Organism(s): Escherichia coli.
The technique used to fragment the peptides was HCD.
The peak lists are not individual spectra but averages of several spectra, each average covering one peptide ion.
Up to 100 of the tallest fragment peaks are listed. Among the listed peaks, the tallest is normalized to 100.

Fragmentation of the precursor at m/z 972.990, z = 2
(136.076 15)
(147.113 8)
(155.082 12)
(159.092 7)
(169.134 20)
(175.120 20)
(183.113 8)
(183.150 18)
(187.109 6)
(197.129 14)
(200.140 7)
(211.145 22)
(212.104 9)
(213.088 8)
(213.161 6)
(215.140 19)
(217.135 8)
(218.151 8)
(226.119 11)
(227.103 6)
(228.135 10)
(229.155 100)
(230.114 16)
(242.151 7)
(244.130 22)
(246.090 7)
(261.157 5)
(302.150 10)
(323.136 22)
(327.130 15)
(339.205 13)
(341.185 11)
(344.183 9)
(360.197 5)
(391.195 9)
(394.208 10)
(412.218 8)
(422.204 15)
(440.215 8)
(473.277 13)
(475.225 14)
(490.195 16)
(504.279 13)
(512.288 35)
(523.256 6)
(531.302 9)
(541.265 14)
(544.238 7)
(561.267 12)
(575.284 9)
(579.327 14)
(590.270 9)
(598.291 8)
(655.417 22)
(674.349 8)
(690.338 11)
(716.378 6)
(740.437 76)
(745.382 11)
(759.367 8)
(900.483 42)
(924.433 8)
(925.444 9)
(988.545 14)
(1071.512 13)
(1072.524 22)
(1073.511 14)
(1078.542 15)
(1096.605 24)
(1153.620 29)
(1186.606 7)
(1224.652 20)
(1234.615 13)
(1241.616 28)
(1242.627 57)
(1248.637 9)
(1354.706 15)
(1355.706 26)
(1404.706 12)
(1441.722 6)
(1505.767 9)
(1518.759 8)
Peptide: E[-18.0106]GATVTGLDMGFEPLQVAK [0.90]
Modified residues: cyclisation to pyroglutamate on E1
Elemental formula: C86H137N21O28S
Monoisotopic mass: 1943.9663 Da
Explained intensity: 15%
Cleavages seen: 8 of 18
Protein match: Ubiquinone biosynthesis O-methyltransferase (ubiG, P17993)
Location: 77-95
Taxon: Escherichia coli
Order not shown by the fragments: E1-V5, D9-M10, G11-E13, P14-V17
Labelled peaks: 147.11 y1, 200.14 y2-H2O, 212.10 a3, 218.15 y2, 323.14 b4-H2O, 412.22 a5, 422.20 b5-H2O, 440.22 b5, 523.26 b6-H2O, 541.27 b6, 598.29 b7, 655.42 y6, 674.35 y12 2+, 988.55 y9, 1234.62 y11, 1404.71 y13, 1505.77 y14